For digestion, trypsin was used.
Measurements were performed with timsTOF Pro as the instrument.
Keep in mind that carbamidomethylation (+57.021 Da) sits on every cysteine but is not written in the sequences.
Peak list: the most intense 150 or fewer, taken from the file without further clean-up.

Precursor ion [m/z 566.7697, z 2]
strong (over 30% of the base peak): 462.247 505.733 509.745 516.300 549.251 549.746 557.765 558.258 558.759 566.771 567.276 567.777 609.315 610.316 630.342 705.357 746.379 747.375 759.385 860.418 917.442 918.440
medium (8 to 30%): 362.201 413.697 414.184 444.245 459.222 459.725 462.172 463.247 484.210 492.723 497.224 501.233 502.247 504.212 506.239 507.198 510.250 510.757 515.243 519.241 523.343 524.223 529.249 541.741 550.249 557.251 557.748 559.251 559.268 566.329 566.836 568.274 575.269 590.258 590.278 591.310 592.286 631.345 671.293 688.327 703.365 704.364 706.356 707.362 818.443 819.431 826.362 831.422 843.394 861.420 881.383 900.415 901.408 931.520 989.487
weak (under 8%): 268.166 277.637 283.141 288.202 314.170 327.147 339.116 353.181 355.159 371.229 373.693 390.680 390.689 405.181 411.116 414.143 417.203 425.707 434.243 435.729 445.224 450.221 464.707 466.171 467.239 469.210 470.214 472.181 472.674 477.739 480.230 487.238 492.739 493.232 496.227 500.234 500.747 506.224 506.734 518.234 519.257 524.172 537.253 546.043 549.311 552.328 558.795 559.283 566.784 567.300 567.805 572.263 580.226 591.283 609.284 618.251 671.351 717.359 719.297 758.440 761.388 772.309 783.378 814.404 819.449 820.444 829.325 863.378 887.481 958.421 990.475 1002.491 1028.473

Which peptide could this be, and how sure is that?
NTGNHFTWR (prob. 99%)

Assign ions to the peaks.
y3 = 462.247, y4 = 609.315, y5 = 746.379, y5^2+ = 373.693, y6 = 860.418, y7 = 917.442, y7^2+ = 459.222, y8^2+ = 509.745, b5 = 524.223, b6 = 671.293, b8 = 958.421, y3-17 = 445.224, y4-18 = 591.310, y4-17 = 592.286, y6-17 = 843.394, y7-17 = 900.415, y7-18^2+ = 450.221, y8-18^2+ = 500.747, y8-17^2+ = 501.233, b5-17 = 507.198, b6-18^2+ = 327.147, a5 = 496.227, p-18^2+ = 557.765, p-17^2+ = 558.258, p^2+ = 566.771, internal HFTW = 572.263, y3 13C = 463.247, y8^2+ 13C = 510.250, p-17^2+ 13C = 558.759, p^2+ 13C = 567.276, p^2+ 13C2 = 567.777, p^2+ 13C3 = 568.274, y4 13C = 610.316, y6 13C = 861.420, y7 13C = 918.440

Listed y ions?
y3, y4, y5, y6, y7 and y8.

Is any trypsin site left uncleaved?
None were missed.